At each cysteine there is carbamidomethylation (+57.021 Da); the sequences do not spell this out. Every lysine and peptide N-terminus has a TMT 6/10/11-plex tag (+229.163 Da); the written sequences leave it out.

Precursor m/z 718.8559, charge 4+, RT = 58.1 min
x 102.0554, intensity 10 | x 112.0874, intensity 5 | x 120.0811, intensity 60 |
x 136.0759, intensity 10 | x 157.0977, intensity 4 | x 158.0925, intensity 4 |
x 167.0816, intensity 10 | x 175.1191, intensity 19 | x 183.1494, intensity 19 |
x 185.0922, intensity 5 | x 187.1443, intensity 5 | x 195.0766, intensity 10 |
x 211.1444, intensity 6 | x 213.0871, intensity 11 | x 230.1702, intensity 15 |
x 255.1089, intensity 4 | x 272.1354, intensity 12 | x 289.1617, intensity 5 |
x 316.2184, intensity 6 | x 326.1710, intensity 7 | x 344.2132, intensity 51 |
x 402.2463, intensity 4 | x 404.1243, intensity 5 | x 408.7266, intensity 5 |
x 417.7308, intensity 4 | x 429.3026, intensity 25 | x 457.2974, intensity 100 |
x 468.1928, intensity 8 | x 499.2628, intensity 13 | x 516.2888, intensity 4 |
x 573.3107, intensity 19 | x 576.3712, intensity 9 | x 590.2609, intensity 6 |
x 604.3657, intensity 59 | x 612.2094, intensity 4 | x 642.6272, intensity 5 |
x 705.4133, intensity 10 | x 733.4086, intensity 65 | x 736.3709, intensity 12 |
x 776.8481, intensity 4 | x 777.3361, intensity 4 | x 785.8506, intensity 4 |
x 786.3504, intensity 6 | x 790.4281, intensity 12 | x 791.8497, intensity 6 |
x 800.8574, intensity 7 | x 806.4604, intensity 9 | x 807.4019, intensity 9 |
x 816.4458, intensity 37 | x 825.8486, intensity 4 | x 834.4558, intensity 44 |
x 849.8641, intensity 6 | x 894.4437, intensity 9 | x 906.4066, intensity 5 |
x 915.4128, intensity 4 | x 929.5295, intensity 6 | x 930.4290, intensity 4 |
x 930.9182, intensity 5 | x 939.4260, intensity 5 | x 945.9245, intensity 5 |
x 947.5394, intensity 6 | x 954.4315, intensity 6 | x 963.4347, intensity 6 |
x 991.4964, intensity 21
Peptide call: NLFETLPLDSIGQGEPSAYGNINR plus a calcium ion in place of two protons (+37.947 Da), site not determined
Chance of being right: 90%
Taxon: Mus musculus; Observed mass: 2871.394 Da
Fragment assignments: immonium E 102.0554, immonium R-NH3 112.0874, immonium F 120.0811, immonium Y 136.0759, internal PS-CO 157.0977, y1-NH3 158.0925, internal PS-H2O 167.0816, y1 175.1191, internal LP-CO 183.1494, internal PS 185.0922, internal LP 211.1444, whole tag 230.1702, y2-NH3 272.1354, y2 289.1617, a1 316.2184, internal PLD 326.1710, b1 344.2132, y3 402.2463, a2 429.3026, b2 457.2974, y4-NH3 499.2628, y4 516.2888, y5 573.3107, a3 576.3712, internal PSAYGN 590.2609, b3 604.3657, a4 705.4133, b4 733.4086, y6 736.3709, y15-H2O++ 791.8497, y15++ 800.8574, a5 806.4604, b5-H2O 816.4458, b5 834.4558, y8 894.4437, b6-H2O 929.5295, b6 947.5394, y18-H2O++ 954.4315, y18++ 963.4347, y9 991.4964

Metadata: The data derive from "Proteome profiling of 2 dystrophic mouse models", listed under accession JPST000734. The sample material stems from Mus musculus. Recorded for this sample: strain: C57BL/6 background; material: tibialis anterior muscle; health: mixed: healthy and Duchenne muscular dystrophy models; time: 80 weeks of age; multiplexed genotypes: wild type, mdx, mdx52 (3 mice each); fraction: IEF fraction 24. Digested with trypsin. Fragmentation was carried out by HCD, with Q Exactive as the instrument.